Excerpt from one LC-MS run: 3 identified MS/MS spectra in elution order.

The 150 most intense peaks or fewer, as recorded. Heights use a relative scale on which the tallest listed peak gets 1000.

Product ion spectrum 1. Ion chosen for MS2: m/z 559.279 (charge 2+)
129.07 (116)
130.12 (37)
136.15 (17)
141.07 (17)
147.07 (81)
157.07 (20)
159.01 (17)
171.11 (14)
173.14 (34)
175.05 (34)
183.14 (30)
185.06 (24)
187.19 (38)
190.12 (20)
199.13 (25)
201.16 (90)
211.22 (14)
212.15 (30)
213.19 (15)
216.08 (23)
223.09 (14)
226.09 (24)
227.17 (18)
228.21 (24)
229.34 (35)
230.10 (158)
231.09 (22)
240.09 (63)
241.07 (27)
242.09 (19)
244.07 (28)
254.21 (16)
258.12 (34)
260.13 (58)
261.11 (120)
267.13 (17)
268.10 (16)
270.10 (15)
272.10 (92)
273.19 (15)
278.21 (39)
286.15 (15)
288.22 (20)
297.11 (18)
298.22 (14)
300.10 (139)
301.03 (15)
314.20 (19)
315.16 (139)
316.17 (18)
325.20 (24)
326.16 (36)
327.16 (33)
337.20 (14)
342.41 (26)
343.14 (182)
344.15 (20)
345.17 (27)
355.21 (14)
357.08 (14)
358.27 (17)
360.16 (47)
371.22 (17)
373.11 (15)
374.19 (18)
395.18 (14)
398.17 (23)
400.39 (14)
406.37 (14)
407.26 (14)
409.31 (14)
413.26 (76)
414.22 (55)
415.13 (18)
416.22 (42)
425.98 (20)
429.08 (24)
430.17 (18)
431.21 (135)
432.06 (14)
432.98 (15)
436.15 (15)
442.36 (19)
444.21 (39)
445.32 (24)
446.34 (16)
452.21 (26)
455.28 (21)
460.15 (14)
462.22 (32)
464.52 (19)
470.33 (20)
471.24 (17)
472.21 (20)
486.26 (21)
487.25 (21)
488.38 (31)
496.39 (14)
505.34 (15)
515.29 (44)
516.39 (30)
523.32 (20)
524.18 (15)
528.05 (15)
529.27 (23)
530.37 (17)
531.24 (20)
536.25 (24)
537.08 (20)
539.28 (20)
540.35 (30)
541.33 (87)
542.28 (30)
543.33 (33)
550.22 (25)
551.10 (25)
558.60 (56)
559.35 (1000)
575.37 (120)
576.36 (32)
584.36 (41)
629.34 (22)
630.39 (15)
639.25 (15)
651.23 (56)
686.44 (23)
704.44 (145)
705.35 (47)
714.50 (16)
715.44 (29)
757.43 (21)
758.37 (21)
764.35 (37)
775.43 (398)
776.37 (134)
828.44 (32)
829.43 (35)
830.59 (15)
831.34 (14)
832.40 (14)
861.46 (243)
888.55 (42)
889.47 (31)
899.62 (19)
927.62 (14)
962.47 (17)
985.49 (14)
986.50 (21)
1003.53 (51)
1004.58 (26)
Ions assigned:
y1-H2O 129.07
y1 147.07
b2-H2O 212.15
b2 230.10
y2 261.11
a3 315.16
b3-H2O 325.20
b3-NH3 326.16
b3 343.14
y3 360.16
b4 414.22
b4 13C 415.13
y4-H2O 470.33
y4 488.38
a5 515.29
b5 543.33
y5 575.37
y5 13C 576.36
y6 704.44
y6 13C 705.35
y7-H2O 757.43
y7 775.43
y7 13C 776.37
a8 829.43
y8 888.55
y9-H2O 985.49
y9-NH3 986.50
y9 1003.53
y9 13C 1004.58
Call: [Carbamyl]-ADIAESQVNK (0.85); or another sequence or form (0.15)
Modifications: carbamylation on the N-terminus
Formula: C45H76N14O19
Calculated monoisotopic mass: 1116.5411 Da
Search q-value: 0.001

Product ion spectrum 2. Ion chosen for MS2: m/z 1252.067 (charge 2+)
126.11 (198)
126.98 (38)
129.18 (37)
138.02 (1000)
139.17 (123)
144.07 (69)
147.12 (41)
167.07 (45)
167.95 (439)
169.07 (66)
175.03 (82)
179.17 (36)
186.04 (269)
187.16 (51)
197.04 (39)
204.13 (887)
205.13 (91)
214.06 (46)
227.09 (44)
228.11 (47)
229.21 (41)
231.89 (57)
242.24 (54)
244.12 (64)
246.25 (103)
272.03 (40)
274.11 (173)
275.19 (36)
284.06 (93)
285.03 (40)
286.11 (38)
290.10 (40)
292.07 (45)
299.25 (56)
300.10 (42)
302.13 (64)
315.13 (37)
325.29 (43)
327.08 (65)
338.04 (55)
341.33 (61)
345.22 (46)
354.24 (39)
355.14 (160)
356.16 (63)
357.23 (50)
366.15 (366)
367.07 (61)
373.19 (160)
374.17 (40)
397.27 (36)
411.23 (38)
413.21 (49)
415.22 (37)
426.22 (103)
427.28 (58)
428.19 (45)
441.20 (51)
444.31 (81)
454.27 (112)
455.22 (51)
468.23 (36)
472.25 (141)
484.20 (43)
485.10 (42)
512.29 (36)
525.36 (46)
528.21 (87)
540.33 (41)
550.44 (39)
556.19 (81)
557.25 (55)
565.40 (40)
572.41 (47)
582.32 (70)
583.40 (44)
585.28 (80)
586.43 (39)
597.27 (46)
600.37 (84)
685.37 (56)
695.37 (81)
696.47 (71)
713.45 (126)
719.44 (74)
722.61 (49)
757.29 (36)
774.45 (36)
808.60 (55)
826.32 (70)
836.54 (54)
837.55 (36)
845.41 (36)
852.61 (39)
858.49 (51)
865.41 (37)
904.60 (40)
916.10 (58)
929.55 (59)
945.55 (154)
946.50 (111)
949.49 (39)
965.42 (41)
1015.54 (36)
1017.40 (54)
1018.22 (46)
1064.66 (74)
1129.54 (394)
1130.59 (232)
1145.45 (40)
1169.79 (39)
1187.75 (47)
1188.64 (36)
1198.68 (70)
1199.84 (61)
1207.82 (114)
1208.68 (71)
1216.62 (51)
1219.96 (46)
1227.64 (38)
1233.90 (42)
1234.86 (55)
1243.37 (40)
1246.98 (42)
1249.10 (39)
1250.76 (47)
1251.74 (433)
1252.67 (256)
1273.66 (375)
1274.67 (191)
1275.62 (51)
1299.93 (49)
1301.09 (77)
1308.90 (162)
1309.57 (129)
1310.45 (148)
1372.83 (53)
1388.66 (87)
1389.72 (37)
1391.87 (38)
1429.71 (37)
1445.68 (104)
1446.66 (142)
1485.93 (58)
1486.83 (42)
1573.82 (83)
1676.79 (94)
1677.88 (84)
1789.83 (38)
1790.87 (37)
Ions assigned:
y1 175.03
b2 187.16
a3 274.11
b3-H2O 284.06
b3 302.13
a4 345.22
b4-H2O 355.14
b4 373.19
b4 13C 374.17
a5 444.31
b5-H2O 454.27
b5 472.25
a6 572.41
b6-H2O 582.32
b6 600.37
a7 685.37
b7-H2O 695.37
b7 713.45
y5 719.44
b9 929.55
y7 945.55
y7 13C 946.50
y8-NH3 1015.54
y9 1129.54
y9 13C 1130.59
y10-H2O 1198.68
y10-H2O 13C 1199.84
y10 1216.62
y11 1273.66
y11 13C 1274.67
y12 1388.66
y12 13C 1389.72
y13 1445.68
y14 1573.82
y15 1676.79
y15 13C 1677.88
y16 1789.83
y16 13C 1790.87
Call: EGDAVQLLCQGDGSPSPEYSFFR as its M+1 isotope (0.99)
Modifications: none
Formula: C109H160N28O38S
Calculated monoisotopic mass: 2501.1169 Da
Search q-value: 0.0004
From protein: Basal cell adhesion molecule (Bcam, Q9R069)

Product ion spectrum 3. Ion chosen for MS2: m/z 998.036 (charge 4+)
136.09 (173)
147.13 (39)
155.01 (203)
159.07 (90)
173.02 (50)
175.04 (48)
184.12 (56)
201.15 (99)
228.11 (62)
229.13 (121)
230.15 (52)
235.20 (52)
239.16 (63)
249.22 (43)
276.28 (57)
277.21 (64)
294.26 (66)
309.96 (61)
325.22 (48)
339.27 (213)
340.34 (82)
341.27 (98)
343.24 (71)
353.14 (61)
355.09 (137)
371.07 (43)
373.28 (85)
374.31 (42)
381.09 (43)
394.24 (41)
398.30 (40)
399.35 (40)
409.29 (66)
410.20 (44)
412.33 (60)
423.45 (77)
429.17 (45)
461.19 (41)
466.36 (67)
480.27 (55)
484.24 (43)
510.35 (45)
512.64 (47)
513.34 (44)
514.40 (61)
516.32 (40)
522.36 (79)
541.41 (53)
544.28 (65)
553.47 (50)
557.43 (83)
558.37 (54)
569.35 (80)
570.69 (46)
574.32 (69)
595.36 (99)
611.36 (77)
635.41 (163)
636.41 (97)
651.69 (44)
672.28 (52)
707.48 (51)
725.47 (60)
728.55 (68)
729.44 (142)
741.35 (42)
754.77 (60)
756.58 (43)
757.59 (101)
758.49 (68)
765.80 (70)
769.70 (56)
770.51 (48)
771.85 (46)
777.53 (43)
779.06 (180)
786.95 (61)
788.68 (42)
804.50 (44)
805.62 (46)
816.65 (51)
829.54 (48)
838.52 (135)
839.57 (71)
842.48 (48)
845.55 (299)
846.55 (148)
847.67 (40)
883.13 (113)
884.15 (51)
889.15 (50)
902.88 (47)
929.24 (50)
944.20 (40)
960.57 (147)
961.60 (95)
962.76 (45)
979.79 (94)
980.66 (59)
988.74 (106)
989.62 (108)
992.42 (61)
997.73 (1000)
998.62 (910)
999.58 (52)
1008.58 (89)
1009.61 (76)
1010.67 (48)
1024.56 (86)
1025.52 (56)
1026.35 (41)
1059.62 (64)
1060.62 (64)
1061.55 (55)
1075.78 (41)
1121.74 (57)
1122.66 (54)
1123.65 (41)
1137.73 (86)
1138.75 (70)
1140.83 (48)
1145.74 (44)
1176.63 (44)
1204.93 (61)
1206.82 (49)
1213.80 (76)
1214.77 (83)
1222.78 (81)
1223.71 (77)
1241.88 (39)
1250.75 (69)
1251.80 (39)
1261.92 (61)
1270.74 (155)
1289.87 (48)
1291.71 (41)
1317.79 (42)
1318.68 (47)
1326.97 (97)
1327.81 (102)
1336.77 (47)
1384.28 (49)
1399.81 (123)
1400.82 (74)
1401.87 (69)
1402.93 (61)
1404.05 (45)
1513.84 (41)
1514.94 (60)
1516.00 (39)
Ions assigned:
imm(Y) 136.09
y1 147.13
imm(W) 159.07
a2 201.15
b2 229.13
y2-NH3 277.21
y2 294.26
b5 611.36
y5 635.41
b6 725.47
b7 838.52
b7 13C 839.57
y7 845.55
y7 13C 846.55
y8 960.57
y8 13C 961.60
y26 3+ 988.74
b8 1024.56
b8 13C 1025.52
y9 1059.62
b9 1137.73
b9 13C 1138.75
b21 2+ 1213.80
y10 1222.78
y10 13C 1223.71
b10 1250.75
b10 13C 1251.80
b23 2+ 1326.97
Call: MPPWVNIWLLGSICLSMSLHFLILYVDPLPMIFK as its M+2 isotope (0.90)
Modifications: none
Formula: C194H296N40O42S4
Calculated monoisotopic mass: 3986.1139 Da
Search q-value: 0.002
From protein: Sarcoplasmic/endoplasmic reticulum calcium ATPase 1 (Atp2a1, Q8R429)

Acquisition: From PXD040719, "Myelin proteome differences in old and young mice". Source species: Mus musculus. Recorded for this sample: strain: C57BL/6J; material: sciatic nerve myelin fraction (pooled nerves); extract: myelin isolated by sucrose gradient ultracentrifugation. Enzyme: trypsin. Spectra from Orbitrap Fusion Lumos, fragmentation method HCD. Fragments were measured at unit resolution, so match them within 0.5 m/z.